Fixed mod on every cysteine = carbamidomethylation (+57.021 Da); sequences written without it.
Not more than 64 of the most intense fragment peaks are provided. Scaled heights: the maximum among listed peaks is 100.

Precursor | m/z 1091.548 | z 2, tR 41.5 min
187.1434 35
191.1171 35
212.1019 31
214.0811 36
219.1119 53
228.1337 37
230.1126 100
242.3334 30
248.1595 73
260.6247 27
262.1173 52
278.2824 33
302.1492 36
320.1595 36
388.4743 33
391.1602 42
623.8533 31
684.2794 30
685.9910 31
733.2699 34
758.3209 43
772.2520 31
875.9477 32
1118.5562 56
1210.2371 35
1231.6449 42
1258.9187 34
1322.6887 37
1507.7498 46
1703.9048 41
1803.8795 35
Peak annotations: y2 +TK 248.1595, y10 1118.5562, y11 +I 1231.6449, y13 +FE 1507.7498, b2 +FA 219.1119, b3 +T 320.1595, b3-H2O 302.1492, a2 191.1171, int(NFE) 391.1602
First choice: FATQLNFEIEENSLNAITK (90%)
Monoisotopic mass: 2181.0954 Da | Explained intensity: 34% | Bond coverage: 6 of 18 | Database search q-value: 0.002 | Source protein: Polynucleotide adenylyltransferase/metal dependent phosphohydrolase (Fjoh_4906, A5FA68) | Organism: Flavobacterium johnsoniae | Measured neutral mass: 2181.081 Da | Order taken from the database: F1-A2, Q4-N6, F7-E8, E10-I17, T18-K19

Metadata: The sample originates from Flavobacterium johnsoniae UW101. Recorded for this sample: strain: UW101; material: soluble fraction; extract: SDS-PAGE gel bands, trypsin digest. The enzyme used for digestion was trypsin. The mass spectrometer used for acquisition was Orbitrap Fusion Lumos.